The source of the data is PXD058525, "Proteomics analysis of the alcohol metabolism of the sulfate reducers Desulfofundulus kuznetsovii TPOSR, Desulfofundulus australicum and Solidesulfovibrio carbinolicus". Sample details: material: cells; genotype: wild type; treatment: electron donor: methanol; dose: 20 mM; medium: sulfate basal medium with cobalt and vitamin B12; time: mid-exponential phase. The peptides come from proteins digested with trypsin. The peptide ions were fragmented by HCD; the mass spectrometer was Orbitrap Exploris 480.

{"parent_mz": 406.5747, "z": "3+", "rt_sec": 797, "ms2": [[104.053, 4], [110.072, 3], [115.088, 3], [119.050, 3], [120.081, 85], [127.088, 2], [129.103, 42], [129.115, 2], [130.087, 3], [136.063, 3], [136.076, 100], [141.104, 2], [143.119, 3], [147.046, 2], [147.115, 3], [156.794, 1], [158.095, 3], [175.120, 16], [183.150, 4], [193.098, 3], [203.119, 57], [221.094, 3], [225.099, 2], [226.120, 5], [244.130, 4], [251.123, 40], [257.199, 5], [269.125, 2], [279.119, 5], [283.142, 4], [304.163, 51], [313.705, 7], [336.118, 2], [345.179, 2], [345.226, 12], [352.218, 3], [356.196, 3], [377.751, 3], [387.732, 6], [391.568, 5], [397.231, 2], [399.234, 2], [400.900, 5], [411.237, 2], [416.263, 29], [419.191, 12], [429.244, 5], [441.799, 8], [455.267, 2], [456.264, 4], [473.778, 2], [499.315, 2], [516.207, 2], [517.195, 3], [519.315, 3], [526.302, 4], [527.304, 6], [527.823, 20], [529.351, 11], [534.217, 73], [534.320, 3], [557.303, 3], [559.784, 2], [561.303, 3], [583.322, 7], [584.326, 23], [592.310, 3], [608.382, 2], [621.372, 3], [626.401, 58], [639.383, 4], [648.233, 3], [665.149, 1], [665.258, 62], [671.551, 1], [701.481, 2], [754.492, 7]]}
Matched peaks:
| m/z | ion |
|---|---|
| 136.076 | immonium Y |
| 626.401 | y6 |
| 416.263 | y4 |
| 527.823 | y10^2 |
| 175.120 | y1 |
| 345.226 | y3 |
| 529.351 | y5 |
| 441.799 | y8^2 |
| 754.492 | y7 |
| 313.705 | y6^2 |
| 400.900 | precursor-NH3^3 |
| 429.244 | int. GDKK |
| 592.310 | b5 |
| 519.315 | y10-NH3^2 |
| 377.751 | y7^2 |
| 221.094 | b2 |
| 158.095 | y1-NH3 |
| 352.218 | y10^3 |
| 193.098 | a2 |
| 129.115 | immonium R |
| 336.118 | b3 |
| 345.179 | b6^2 |
| 499.315 | y9^2 |
| 399.234 | y4-NH3 |
Match: YGDKKPLAGLR (prob. 99%)
Modified residues: none; Mass error: +7.8 ppm; Matched intensity: 35%; Bonds covered: 9 of 10; Source protein: Adenosylhomocysteinase (ahcY, A0A4P6HHK5); Residues whose order the peaks leave open: G9-L10